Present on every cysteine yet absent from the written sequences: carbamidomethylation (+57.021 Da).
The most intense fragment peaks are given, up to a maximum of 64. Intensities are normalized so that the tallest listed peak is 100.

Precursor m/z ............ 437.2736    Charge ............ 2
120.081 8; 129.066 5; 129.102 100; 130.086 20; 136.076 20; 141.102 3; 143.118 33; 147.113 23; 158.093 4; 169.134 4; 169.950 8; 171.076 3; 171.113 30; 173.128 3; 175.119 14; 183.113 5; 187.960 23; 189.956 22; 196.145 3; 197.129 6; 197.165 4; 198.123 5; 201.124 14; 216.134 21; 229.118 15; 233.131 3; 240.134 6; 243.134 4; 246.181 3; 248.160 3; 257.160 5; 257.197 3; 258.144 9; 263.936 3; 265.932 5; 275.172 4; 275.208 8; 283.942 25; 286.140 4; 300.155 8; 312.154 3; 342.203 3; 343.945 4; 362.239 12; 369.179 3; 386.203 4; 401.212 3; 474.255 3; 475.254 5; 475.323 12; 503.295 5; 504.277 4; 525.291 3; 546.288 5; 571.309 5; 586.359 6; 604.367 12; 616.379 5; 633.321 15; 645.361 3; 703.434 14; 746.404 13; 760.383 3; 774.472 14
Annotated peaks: y1 = 147.11, y2 = 275.21, y3 = 362.24, y4 = 475.32, y5 = 604.37, y6 = 703.43, y7 = 774.47, b2 = 171.11, y1-H2O = 129.10, y1-NH3 = 130.09, y2-H2O = 257.20, y5-H2O = 586.36, a2 = 143.12, int(AVE) = 300.16, int(VEL) = 342.20
Putative peptide: VAVELSKK (prob. 0.99)
Chemical formula: C39H72N10O12 | Explained intensity: 46% | Species: Treponema denticola | Neutral mass: 872.533 Da

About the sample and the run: The origin of the sample is Treponema denticola ATCC 35405. Recorded for this sample: strain: ATCC 35405. Protease for the digest: trypsin. The peptides were measured on Q Exactive.